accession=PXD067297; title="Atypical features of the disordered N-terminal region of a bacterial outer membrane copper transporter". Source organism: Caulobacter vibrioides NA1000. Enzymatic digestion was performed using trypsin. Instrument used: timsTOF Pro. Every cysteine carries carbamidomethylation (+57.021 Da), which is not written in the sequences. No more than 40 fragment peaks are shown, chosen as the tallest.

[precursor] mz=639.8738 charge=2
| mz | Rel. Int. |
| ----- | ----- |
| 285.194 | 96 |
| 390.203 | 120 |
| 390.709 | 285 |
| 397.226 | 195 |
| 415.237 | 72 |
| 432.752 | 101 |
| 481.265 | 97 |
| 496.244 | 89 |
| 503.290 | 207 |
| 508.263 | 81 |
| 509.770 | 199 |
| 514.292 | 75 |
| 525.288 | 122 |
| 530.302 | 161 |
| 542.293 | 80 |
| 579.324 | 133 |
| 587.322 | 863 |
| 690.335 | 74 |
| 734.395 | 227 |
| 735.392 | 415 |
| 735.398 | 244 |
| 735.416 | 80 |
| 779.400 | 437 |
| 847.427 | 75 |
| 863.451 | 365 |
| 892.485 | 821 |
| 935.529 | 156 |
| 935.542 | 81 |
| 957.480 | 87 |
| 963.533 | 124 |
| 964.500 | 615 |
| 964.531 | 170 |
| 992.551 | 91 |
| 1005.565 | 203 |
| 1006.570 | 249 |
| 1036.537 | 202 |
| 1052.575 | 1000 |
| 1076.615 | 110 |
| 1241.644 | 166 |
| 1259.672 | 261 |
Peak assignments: y10 (1052.575) | b9 (1005.565) | b9^2 (503.290) | b9 13C (1006.570)
Ranking: {"ILPERPVEALAA": "60%", "other": "40%"}
Measured neutral mass: 1277.733 Da
Probable second peptide in the scan: AGLATQFGNLAGR (2+, m/z 638.34): y5 (530.302) | b6 (542.293) | y6 (587.322) | y7 (734.395)